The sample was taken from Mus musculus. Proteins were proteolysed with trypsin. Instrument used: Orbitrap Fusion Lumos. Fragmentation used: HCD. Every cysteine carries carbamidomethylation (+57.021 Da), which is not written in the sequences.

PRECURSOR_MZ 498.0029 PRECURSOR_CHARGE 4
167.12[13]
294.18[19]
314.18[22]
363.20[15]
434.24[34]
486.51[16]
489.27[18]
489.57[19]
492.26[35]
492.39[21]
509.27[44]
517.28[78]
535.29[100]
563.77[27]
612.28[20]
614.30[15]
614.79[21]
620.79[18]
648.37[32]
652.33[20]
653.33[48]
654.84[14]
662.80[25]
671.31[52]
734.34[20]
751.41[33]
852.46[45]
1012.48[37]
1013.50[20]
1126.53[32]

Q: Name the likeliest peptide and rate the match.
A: KAYATITNNCTK[GG]NTFK
Confidence: confident, 99%

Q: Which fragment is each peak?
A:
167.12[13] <unknown>
294.18[19] <y2>
314.18[22] <unknown>
363.20[15] <b3>
434.24[34] <b4>
486.51[16] <unknown>
489.27[18] <unknown>
489.57[19] <unknown>
492.26[35] <unknown>
492.39[21] <unknown>
509.27[44] <y4>
517.28[78] <b5-H2O>
535.29[100] <b5>
563.77[27] <y8^2>
612.28[20] <y9-NH3^2>
614.30[15] <unknown>
614.79[21] <unknown>
620.79[18] <y9^2>
648.37[32] <b6>
652.33[20] <unknown>
653.33[48] <unknown>
654.84[14] <unknown>
662.80[25] <y10-NH3^2>
671.31[52] <y10^2>
734.34[20] <unknown>
751.41[33] <y5>
852.46[45] <y6>
1012.48[37] <y7>
1013.50[20] <unknown>
1126.53[32] <y8>